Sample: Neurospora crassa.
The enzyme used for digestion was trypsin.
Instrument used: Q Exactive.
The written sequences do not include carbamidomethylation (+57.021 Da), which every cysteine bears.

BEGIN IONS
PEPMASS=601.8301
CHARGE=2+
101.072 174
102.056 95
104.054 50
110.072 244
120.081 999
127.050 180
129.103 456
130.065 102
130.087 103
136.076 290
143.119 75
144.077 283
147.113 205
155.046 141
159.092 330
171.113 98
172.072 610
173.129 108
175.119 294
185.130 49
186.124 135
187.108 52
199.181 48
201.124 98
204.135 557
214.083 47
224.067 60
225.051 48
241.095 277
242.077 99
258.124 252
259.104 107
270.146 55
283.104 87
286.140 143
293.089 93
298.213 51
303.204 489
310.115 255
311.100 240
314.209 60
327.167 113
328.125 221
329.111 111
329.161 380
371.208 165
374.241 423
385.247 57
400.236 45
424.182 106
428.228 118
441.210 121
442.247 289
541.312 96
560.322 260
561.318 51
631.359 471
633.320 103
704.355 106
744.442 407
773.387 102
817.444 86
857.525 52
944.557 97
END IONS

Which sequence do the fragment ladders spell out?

The neutral mass is 1201.646 Da for the 2+ precursor at m/z 601.8301.

Start at 19.018 (water plus a proton) and follow the y series from the C-terminus:
y1 147.113: +128.095 = K
y2 204.135: +57.022 = G
y3 303.204: +99.069 = V
y4 374.241: +71.037 = A
y5 560.322: +186.081 = W
y6 631.359: +71.037 = A
y7 744.442: +113.083 = L/I
y8 857.525: +113.083 = L/I
y9 944.557: +87.032 = S
Intact peptide (MH+) less the final y ion: 258.10 = a mass that would fit E + E

The b series goes from the N-terminus, and its starting value is a proton (1.007):
b2 172.072: +171.065 = a gap that fits G + N (order open)
b3 259.104: +87.032 = S

Combined: [171.065 Da]SSLLAWAVGK. These steps give only the mass of each gap. Mass does not tell L from I, so L stands for either.

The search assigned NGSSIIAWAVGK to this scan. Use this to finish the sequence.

NG weighs 171.064, for the gap of 171.065.
Total: 1201.646 Da calculated, 1201.646 Da from the precursor.

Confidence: near certain, 99%
Ions assigned: 172.072 = b2 | 204.135 = y2 | 303.204 = y3 | 631.359 = y6 | 129.103 = y1-18 | 374.241 = y4 | 744.442 = y7 | 329.161 = internal-AWA | 159.092 = W immonium | 442.247 = internal-IAWA | 144.077 = a2 | 241.095 = b3-18 | 560.322 = y5 | 258.124 = internal-AW | 328.125 = b4-18 | 147.113 = y1 | 371.208 = internal-IAW | 155.046 = b2-17 | 186.124 = y2-18 | 441.210 = b5-18 | 428.228 = internal-AWAV | 329.111 = b4-17 | 173.129 = internal-SI-28 | 259.104 = b3 | 130.087 = y1-17 | 242.077 = b3-17 | 171.113 = internal-AV | 201.124 = internal-SI | 944.557 = y9 | 143.119 = internal-AV-28 | 314.209 = internal-SII | 385.247 = internal-SIIA | 857.525 = y8 | 187.108 = y2-17 | 298.213 = internal-IIA | 185.130 = internal-IA